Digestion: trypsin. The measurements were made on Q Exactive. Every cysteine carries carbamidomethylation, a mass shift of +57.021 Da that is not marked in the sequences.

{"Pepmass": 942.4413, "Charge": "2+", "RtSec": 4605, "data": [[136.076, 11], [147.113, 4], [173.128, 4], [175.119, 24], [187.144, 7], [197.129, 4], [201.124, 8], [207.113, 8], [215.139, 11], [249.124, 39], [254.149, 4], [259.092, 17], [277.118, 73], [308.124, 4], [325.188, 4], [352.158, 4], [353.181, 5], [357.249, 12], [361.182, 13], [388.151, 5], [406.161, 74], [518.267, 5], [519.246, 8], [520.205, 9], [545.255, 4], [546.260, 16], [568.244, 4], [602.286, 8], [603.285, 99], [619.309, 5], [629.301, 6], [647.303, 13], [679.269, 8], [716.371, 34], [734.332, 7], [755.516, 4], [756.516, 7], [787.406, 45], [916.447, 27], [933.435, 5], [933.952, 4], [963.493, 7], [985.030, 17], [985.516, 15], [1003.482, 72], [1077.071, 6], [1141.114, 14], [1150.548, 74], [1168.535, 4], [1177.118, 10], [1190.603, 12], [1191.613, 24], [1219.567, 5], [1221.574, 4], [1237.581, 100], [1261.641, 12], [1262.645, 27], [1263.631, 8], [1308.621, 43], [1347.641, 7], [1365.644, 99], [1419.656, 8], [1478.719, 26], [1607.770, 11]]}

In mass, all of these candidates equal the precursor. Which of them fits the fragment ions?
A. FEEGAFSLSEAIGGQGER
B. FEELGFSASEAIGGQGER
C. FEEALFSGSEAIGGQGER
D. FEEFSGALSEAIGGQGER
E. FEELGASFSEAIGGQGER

E, sequence FEELGASFSEAIGGQGER.

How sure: 99%
Matched peaks: 175.12 = y1, 249.12 = a2, 259.09 = int. EE, 277.12 = b2, 361.18 = y3, 388.15 = b3-H2O, 406.16 = b3, 519.25 = b4, 546.26 = y5, 603.29 = y6, 619.31 = a6, 647.30 = b6, 716.37 = y7, 734.33 = b7, 787.41 = y8, 916.45 = y9, 933.44 = p-H2O^2, 1003.48 = y10, 1150.55 = y11, 1219.57 = y12-H2O, 1237.58 = y12, 1308.62 = y13, 1347.64 = y14-H2O, 1365.64 = y14, 1478.72 = y15, 1607.77 = y16